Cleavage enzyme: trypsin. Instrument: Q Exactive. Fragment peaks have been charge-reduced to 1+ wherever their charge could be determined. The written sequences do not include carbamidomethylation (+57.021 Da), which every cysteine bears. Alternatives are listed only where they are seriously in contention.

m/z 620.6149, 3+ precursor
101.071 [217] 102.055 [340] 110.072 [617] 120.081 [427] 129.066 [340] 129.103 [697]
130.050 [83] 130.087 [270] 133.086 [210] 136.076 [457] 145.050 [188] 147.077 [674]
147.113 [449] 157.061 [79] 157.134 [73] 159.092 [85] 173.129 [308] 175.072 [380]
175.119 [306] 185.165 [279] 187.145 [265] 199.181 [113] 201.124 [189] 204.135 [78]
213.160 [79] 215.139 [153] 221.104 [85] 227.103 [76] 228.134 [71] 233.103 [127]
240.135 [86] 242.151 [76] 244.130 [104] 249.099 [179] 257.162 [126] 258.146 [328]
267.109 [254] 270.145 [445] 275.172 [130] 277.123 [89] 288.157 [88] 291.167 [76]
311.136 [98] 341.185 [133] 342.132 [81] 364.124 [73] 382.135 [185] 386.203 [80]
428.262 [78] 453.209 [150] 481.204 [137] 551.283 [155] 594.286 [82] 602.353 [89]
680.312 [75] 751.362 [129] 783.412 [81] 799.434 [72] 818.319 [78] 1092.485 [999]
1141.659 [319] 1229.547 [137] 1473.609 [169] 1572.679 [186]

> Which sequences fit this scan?
SSLVDEHPEDAEFEQK - 99%

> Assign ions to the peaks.
y1 147.113 | y2 275.172 | y4 551.283 | y6 751.362 | y9 1092.485 | y10 1229.547 | y12 1473.609 | y13 1572.679 | b2 175.072 | b3 288.157 | y1-H2O 129.103 | y1-NH3 130.087 | y2-H2O 257.162 | y2-NH3 258.146 | y3-H2O 386.203 | b2-H2O 157.061 | b3-H2O 270.145 | a2 147.077 | int SL-CO 173.129 | int LV-CO 185.165 | int SL 201.124 | int LV 213.160 | int PE 227.103 | int EH-H2O 249.099 | int EH 267.109 | int PED 342.132 | int DEH-H2O 364.124 | int DEH 382.135 | int VDEH 481.204 | imm. Q 101.071 | imm. E 102.055 | imm. H 110.072 | imm. F 120.081

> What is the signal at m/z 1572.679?
The peak at m/z 1572.679 belongs to y13, i.e. the last 13 residues (VDEHPEDAEFEQK), charge 1+.